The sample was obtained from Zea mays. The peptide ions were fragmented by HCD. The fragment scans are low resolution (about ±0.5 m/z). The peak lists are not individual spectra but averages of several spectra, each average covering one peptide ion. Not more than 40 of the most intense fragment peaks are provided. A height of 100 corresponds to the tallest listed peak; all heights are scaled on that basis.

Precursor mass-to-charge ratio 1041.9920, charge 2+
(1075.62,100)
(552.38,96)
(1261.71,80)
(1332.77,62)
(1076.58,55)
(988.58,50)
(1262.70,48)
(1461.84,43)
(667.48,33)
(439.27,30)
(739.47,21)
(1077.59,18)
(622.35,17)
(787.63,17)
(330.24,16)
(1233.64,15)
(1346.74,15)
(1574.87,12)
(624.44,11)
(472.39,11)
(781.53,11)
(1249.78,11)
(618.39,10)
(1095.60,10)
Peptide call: YEESLEAWSHLADIYTR, probability 99%
Chemical formula: C94H135N23O31
Backbone bonds with an ion: 9 of 16
Ion assignments:
mz,ion
439.27,y3
552.38,y4
622.35,b5
667.48,y5
988.58,y8
1075.62,y9
1076.58,y9 isotope
1095.60,b9
1261.71,y10
1262.70,y10 isotope
1332.77,y11
1461.84,y12
1574.87,y13